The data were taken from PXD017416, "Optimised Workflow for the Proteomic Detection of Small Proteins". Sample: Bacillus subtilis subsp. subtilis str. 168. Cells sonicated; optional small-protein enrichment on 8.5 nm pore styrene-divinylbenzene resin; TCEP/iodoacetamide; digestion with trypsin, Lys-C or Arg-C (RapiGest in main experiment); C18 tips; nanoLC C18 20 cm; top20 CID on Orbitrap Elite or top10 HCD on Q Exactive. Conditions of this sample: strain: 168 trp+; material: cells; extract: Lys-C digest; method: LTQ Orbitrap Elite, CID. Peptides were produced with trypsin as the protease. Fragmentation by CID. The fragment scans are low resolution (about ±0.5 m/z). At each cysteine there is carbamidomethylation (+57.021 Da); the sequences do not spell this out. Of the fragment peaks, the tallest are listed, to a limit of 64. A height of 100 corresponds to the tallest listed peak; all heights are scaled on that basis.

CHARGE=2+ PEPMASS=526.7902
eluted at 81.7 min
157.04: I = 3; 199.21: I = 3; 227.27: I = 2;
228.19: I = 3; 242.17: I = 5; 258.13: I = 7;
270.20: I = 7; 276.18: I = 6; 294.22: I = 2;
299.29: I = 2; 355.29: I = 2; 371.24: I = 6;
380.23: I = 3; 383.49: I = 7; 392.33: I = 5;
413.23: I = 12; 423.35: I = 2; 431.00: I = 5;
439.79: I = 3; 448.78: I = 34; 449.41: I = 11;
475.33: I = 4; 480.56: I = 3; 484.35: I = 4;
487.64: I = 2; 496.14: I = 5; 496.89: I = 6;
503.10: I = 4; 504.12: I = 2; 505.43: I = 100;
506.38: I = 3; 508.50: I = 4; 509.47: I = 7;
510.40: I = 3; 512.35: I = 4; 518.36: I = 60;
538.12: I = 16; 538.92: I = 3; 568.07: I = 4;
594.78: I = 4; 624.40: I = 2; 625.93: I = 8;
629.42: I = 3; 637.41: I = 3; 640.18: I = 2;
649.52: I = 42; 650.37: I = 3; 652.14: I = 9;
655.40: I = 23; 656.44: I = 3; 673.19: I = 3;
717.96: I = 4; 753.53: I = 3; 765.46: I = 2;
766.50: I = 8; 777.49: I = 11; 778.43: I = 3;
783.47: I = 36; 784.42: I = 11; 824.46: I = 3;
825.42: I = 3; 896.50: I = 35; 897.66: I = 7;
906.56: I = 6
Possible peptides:
1. (+43.01)-ILQELHEK 65%
Fragment assignments: 157.04 is b1; 242.17 is a2; 258.13 is y2-H2O; 270.20 is b2; 276.18 is y2; 380.23 is b3-H2O; 413.23 is y3; 448.78 is y7++; 637.41 is y5-H2O; 655.40 is y5; 656.44 is y5 isotope; 765.46 is y6-H2O; 766.50 is y6-NH3; 777.49 is b6; 778.43 is b6 isotope; 783.47 is y6; 784.42 is y6 isotope; 896.50 is y7; 897.66 is y7 isotope; 906.56 is b7